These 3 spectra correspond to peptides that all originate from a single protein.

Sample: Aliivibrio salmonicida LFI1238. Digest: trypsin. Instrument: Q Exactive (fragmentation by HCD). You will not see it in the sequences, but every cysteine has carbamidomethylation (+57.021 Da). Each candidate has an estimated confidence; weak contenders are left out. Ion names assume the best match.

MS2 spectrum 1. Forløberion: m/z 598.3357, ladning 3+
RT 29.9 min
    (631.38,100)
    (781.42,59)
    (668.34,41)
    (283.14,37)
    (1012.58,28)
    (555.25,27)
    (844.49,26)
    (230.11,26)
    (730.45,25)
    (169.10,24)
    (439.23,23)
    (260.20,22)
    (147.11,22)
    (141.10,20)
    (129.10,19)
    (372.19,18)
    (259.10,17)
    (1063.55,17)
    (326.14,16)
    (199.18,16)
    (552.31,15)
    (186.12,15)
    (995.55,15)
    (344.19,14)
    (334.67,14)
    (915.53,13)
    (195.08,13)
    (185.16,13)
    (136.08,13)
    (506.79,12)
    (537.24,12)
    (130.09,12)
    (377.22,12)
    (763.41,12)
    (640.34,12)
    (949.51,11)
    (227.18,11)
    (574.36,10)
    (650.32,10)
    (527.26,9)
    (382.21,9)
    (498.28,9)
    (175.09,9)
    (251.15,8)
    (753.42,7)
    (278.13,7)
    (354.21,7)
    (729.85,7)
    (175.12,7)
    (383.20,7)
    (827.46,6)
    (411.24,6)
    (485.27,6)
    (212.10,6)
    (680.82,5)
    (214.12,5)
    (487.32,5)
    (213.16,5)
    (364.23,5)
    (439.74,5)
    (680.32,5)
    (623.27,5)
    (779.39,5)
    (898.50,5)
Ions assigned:
y6 631.38
b7 781.42
b6 668.34
int(PAN) 283.14
y10 1012.58
b5 555.25
y8 844.49
b2 230.11
y7 730.45
int(PA) 169.10
int(STHL) 439.23
y2 260.20
y1 147.11
int(PA-CO) 141.10
y1-H2O 129.10
int(GSNI) 372.19
int(GSN) 259.10
b10 1063.55
int(STH) 326.14
int(LL-CO) 199.18
int(NV-CO) 186.12
y10-NH3 995.55
b6^2+ 334.67
y9 915.53
y10^2+ 506.79
b5-H2O 537.24
y1-NH3 130.09
b7-H2O 763.41
a6 640.34
b9 949.51
int(LL) 227.18
y5 574.36
b6-H2O 650.32
a5 527.26
b7-H2O^2+ 382.21
y10-NH3^2+ 498.28
int(HL) 251.15
a7 753.42
b5^2+ 278.13
y8-NH3 827.46
b2-H2O 212.10
int(NV) 214.12
y4 487.32
int(HLL) 364.23
b8^2+ 439.74
y9-NH3 898.50
Candidate: TQSTHLLPANVGSNILK
Estimated probability: 0.99

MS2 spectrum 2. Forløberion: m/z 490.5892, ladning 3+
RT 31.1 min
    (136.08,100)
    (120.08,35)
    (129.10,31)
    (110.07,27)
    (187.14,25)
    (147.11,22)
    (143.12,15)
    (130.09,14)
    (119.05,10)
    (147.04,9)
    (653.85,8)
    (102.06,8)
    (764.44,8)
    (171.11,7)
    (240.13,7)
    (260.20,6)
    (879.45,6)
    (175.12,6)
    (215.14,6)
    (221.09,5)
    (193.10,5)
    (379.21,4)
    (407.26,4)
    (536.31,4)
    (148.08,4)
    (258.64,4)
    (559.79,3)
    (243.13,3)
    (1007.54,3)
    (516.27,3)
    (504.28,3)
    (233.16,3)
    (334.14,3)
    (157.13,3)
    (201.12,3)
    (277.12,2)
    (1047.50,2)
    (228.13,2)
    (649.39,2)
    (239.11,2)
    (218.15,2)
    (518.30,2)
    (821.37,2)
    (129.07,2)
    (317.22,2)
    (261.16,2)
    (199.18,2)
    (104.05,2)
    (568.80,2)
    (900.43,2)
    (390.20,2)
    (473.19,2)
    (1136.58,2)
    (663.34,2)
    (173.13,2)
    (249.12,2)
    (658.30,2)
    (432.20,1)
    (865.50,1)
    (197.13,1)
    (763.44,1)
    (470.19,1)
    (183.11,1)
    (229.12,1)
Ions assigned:
Y immonium 136.08
F immonium 120.08
y1-H2O 129.10
y1 147.11
int(GL-CO) 143.12
y1-NH3 130.09
y11^2+ 653.85
E immonium 102.06
int(GL) 171.11
y2 260.20
y7 879.45
int(LE-CO) 215.14
b2 221.09
a2 193.10
y3 407.26
y4 536.31
y9-H2O^2+ 559.79
int(LE) 243.13
y8 1007.54
y8^2+ 504.28
int(FI-CO) 233.16
int(DI-CO) 201.12
int(EF) 277.12
y5 649.39
y4-H2O 518.30
b7 821.37
int(FI) 261.16
y9^2+ 568.80
int(IEF) 390.20
int(DDIE) 473.19
y9 1136.58
int(EF-CO) 249.12
int(DI) 229.12
Candidate: YGLEKDDIEFIK
Estimated probability: 0.99

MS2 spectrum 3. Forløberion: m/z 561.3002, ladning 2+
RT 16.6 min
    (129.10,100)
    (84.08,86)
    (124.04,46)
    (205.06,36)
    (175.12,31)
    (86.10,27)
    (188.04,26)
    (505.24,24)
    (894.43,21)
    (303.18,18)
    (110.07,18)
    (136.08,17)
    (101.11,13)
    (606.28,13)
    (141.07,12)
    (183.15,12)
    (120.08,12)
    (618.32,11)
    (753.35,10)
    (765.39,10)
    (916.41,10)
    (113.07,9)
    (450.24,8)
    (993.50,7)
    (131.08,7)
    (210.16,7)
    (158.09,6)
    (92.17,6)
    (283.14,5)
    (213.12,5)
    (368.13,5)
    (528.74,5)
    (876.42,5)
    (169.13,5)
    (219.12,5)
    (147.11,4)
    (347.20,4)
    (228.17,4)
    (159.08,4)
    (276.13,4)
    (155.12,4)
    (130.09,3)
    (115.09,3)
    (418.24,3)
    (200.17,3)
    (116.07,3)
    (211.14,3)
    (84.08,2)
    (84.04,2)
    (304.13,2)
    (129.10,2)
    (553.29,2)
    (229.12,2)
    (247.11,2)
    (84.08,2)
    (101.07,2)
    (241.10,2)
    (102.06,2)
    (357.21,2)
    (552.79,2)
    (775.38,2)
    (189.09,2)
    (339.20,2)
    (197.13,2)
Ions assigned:
K-NH3 immonium 84.08
y1 175.12
L/I immonium 86.10
y5 505.24
y8 894.43
a1 101.11
F immonium 120.08
y6 618.32
y7 765.39
y9 993.50
b2-H2O 210.16
y1-NH3 158.09
y8-H2O 876.42
b2 228.17
a2 200.17
b2-NH3 211.14
E-H2O immonium 84.04
parent-NH3^2+ 13C 553.29
E immonium 102.06
b3 357.21
parent-NH3^2+ 552.79
b3-H2O 339.20
Candidate: KVEFIGSADR
Estimated probability: 0.99

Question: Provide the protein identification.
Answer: Uncharacterized protein (VSAL_I2060, B6EHT2).

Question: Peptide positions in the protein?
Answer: YGLEKDDIEFIK (41-52), TQSTHLLPANVGSNILK (56-72), KVEFIGSADR (95-104).

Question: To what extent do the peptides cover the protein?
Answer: The sequence coverage is 39 of 229 residues, equal to 17%.